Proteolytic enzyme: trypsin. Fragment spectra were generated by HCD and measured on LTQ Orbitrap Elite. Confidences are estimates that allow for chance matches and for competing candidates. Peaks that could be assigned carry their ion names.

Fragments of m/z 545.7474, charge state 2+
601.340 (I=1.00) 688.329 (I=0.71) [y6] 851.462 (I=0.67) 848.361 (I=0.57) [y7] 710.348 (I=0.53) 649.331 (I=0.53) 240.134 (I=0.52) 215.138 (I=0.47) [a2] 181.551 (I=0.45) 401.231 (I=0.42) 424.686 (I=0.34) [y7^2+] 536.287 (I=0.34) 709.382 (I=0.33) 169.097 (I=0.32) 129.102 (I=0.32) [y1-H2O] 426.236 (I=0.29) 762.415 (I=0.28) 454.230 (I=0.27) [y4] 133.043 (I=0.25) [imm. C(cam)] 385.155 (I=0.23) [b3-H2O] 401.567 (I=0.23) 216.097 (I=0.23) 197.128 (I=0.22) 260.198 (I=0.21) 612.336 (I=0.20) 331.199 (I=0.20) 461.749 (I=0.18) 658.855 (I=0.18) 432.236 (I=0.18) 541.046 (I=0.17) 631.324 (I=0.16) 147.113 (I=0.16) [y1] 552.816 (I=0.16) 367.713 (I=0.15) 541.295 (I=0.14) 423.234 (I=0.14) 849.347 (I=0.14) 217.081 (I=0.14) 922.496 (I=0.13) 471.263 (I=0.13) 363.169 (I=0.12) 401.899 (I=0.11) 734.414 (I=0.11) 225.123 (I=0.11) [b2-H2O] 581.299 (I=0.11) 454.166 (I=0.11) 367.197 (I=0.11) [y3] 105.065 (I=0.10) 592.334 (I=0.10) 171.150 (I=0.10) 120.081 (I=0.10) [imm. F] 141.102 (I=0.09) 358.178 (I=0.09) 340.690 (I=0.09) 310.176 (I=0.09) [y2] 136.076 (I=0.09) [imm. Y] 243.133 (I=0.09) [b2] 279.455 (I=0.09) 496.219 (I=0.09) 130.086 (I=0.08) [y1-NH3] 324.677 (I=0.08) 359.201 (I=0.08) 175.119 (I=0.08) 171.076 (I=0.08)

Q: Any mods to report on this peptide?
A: Yes: carbamidomethylation on C3.

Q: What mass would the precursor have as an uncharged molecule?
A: M = (m/z − 1.00728) × 2 = 1089.480 Da.

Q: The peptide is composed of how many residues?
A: It has 9 residues.

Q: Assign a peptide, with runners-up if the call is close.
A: ELC[Carbamidomethyl]SFSGYK [99%]